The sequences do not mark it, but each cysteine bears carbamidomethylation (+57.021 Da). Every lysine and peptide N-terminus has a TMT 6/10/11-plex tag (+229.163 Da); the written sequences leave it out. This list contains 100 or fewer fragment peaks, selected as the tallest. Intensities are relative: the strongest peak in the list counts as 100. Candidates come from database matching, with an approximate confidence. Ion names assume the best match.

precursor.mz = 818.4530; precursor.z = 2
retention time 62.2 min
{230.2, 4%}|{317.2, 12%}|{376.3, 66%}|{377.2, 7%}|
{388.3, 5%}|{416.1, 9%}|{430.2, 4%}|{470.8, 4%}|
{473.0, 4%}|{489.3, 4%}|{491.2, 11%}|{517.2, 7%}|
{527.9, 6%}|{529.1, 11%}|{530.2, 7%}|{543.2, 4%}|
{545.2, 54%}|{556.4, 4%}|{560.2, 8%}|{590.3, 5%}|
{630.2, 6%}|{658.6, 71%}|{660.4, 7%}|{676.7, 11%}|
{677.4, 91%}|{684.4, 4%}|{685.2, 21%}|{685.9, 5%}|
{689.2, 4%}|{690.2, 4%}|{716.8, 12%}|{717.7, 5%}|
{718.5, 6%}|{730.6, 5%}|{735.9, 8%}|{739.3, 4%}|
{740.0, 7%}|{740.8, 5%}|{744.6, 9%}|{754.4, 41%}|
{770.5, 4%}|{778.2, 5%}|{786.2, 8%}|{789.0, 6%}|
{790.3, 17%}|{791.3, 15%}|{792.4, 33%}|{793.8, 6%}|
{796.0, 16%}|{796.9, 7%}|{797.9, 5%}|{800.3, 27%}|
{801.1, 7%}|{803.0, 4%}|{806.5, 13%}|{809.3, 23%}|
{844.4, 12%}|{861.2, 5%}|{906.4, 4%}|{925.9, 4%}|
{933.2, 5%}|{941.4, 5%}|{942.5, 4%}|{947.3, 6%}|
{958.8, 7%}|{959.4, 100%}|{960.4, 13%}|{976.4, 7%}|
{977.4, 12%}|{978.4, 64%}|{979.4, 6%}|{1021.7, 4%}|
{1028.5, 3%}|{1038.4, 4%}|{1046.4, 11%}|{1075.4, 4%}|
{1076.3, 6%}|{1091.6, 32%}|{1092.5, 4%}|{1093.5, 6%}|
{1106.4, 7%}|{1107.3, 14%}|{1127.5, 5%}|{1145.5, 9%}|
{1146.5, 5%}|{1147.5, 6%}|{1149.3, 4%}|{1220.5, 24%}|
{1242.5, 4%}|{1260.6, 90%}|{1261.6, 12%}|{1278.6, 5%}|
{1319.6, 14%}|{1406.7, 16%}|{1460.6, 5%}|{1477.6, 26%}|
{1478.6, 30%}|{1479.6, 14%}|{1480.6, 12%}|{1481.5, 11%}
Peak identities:
- 317.2: b1
- 376.3: y1
- 377.2: y1 iso1
- 388.3: a2
- 416.1: b2
- 491.2: y2
- 517.2: a3
- 545.2: b3
- 590.3: y3
- 658.6: b4
- 677.4: y4
- 792.4: y5
- 809.3: parent-H2O^2+
- 844.4: b5
- 941.4: b6-H2O
- 959.4: b6
- 960.4: b6 iso1
- 978.4: y6
- 979.4: y6 iso1
- 1028.5: b7-H2O
- 1046.4: b7
- 1091.6: y7
- 1092.5: y7 iso1
- 1127.5: b8-H2O
- 1145.5: b8
- 1146.5: b8 iso1
- 1220.5: y8
- 1242.5: b9-H2O
- 1260.6: b9
- 1261.6: b9 iso1
- 1319.6: y9
Putative peptide: SVEIWDSVDK [almost certain, 99%]
Modifications: only the fixed ones
Calculated mass: 1634.8921 Da
Matched intensity: 58%
Cleavages seen: 9 of 9
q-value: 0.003
Neutral mass: 1634.891 Da
Termini: one end was not made by the enzyme
Order taken from the database: none

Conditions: The origin of the sample is Sus scrofa domesticus. The sample: material: lung tissue; tmt mix: control and hydrogen sulfide inhalation lung samples; fraction: fraction 4. Proteolytic enzyme: trypsin. Precursors were fragmented using CID; instrument: Orbitrap Fusion Lumos. Fragments were measured at unit resolution, so match them within 0.5 m/z.